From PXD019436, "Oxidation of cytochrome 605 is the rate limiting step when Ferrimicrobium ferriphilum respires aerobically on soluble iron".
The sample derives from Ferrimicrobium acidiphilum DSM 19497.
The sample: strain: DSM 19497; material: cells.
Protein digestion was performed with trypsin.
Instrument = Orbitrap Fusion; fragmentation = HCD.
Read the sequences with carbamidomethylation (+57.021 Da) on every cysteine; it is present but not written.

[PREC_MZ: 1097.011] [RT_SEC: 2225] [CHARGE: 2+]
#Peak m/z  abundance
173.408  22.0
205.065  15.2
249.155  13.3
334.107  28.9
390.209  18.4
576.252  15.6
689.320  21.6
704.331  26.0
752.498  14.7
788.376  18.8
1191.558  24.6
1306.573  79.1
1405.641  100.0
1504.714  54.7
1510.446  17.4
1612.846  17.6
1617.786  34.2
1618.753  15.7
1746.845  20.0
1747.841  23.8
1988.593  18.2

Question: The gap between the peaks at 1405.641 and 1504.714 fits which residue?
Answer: The peaks are 99.073 apart, matching valine (V) with residue mass 99.068.

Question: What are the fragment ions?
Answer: 390.209 y4 | 704.331 y7 | 1191.558 y11 | 1306.573 y12 | 1405.641 y13 | 1504.714 y14 | 1617.786 y15 | 1746.845 y16 | 205.065 b2 | 334.107 b3 | 689.320 b6 | 788.376 b7 | 1747.841 y16 iso1

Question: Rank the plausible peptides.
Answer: M[Oxidation]GEIELVVDCDVIQADGGTR [99%]

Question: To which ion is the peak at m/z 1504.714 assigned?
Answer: m/z 1504.714: y14, the last 14 residues (VVDCDVIQADGGTR), charge 1+.

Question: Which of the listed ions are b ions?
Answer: b2, b3, b6 and b7.